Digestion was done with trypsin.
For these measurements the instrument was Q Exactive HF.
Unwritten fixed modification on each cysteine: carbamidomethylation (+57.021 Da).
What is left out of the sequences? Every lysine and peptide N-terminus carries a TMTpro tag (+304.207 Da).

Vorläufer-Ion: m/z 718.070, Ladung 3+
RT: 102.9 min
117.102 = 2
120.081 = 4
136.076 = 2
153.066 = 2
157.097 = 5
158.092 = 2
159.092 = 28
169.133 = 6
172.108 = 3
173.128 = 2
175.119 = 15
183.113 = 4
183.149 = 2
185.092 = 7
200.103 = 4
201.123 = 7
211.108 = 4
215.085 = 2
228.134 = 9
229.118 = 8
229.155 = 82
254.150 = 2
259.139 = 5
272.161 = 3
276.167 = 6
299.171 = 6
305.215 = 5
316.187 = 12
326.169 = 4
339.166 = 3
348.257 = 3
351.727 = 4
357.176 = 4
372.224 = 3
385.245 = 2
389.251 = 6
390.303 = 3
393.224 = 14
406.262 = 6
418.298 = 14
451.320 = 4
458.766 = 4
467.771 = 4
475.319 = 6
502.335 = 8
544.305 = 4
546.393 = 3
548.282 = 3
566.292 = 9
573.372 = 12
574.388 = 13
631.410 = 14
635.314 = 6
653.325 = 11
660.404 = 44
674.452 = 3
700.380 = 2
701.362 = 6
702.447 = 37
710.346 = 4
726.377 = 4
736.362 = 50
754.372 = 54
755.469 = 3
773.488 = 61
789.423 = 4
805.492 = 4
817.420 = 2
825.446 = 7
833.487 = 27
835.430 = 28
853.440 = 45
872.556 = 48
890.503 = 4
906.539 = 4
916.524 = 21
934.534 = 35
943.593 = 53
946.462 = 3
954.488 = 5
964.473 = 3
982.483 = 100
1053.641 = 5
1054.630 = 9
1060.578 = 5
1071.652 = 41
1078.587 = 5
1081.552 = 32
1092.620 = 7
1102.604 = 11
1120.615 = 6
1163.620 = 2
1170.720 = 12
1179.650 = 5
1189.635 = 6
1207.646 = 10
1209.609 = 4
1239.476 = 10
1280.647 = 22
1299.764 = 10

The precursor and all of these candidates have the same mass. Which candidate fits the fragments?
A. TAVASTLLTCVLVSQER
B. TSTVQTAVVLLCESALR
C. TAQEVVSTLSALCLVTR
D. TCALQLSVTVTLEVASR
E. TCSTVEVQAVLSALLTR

TCSTVEVQAVLSALLTR, choice E.

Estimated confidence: confident
Peak assignments:
- 982.483: b6+
- 773.488: y7+
- 754.372: b4+
- 943.593: y9+
- 736.362: b4-H2O+
- 872.556: y8+
- 853.440: b5+
- 660.404: y6+
- 1071.652: y10+
- 1081.552: b7+
- 835.430: b5-H2O+
- 1280.647: b9+
- 175.119: y1+
- 573.372: y5+
- 1170.720: y11+
- 653.325: b3+
- 1299.764: y12+
- 566.292: b2+
- 228.134: internal-VQ
- 1054.630: y10-NH3+
- 229.118: internal-VE
- 502.335: y4+
- 201.123: internal-TV
- 825.446: a5+
- 389.251: y3+
- 276.167: y2+
- 406.262: b1+
- 299.171: internal-VQA
- 635.314: b3-H2O+
- 305.215: whole tag
- 1053.641: y10-H2O+
- 259.139: y2-NH3+
- 954.488: a6+
- 1209.609: b8+
- 183.113: internal-TV-H2O
- 211.108: internal-VE-H2O
- 200.103: internal-QA
- 726.377: a4+
- 357.176: internal-EVQ
- 339.166: internal-EVQ-H2O
- 272.161: internal-LSA
- 548.282: b2-H2O+
- 964.473: b6-H2O+
- 372.224: y3-NH3+
- 172.108: internal-QA-CO
- 385.245: internal-LSAL
- 254.150: internal-LSA-H2O
- 158.092: y1-NH3+
- 173.128: internal-TV-CO